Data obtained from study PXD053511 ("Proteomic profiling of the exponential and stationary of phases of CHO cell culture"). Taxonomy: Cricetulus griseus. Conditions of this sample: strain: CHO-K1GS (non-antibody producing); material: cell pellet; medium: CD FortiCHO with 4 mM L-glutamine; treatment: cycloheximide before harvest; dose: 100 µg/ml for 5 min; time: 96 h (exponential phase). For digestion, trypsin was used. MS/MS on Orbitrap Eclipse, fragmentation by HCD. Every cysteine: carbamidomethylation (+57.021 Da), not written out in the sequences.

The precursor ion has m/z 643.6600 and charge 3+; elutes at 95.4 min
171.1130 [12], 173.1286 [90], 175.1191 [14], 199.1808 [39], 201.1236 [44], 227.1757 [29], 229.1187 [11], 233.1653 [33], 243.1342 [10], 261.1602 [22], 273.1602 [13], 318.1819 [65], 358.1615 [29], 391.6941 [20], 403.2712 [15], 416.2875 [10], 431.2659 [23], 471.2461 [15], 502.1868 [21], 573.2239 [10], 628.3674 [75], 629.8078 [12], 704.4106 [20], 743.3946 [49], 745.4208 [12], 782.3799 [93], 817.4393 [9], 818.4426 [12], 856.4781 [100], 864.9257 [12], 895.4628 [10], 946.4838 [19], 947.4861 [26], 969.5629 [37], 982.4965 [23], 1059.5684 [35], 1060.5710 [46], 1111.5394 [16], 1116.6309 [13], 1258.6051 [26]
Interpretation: SLEDLIFESLPENASHK (90%)
Modified residues: none | Calculated mass: 1927.9527 Da | Mass error: +2.8 ppm | Bond coverage: 6 of 16 | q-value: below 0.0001 | Protein's organism: Cricetulus griseus | Order taken from the database: S1-L2, E3-I6, P11-K17
Assigned peaks:
a2 173.1286
b2 201.1236
int. LED 358.1615
y7(2+) 391.6941
int. LEDL 471.2461
y11(2+) 629.8078
y7 782.3799
y15(2+) 864.9257
y8 895.4628
y9 982.4965
y10 1111.5394
y11 1258.6051